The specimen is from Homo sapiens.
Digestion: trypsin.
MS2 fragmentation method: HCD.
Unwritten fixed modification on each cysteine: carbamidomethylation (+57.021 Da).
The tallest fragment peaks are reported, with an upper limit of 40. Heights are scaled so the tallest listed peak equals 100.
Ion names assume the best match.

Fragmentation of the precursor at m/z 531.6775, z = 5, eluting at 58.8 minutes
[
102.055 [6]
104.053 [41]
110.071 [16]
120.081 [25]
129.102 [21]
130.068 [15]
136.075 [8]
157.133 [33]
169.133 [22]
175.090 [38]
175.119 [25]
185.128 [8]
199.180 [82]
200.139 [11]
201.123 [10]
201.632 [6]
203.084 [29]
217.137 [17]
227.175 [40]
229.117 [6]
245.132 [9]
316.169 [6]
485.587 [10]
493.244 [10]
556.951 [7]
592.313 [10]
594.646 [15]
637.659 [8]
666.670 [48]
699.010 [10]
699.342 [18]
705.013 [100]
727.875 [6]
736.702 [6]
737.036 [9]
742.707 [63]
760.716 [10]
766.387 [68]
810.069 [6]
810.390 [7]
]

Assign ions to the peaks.
705.01 (y(18) 3+), 199.18 (a(2)), 766.39 (y(20) 3+), 742.71 (y(19) 3+), 666.67 (y(17) 3+), 104.05 (imm. M), 227.18 (b(2)), 175.09 (int. MA-CO), 157.13 (int. AI-CO), 203.08 (int. MA), 175.12 (y(1)), 217.14 (int. LM-CO), 110.07 (imm. H), 594.65 (y(15) 3+), 493.24 (y(8) 2+), 592.31 (y(10) 2+), 485.59 (y(12) 3+), 201.12 (int. ID-CO), 245.13 (int. LM), 185.13 (int. AI), 637.66 (y(16) 3+), 556.95 (y(14) 3+), 316.17 (int. LMA), 201.63 (y(3) 2+), 727.88 (y(12) 2+), 229.12 (int. ID), 102.06 (imm. E), 810.07 (y(21) 3+)

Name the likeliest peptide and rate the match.
ILMAIDSELVDRDVVHTSEEARR 99%

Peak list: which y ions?
y1, y3, y8, y10, y12, y14, y15, y16, y17, y18, y19, y20 and y21.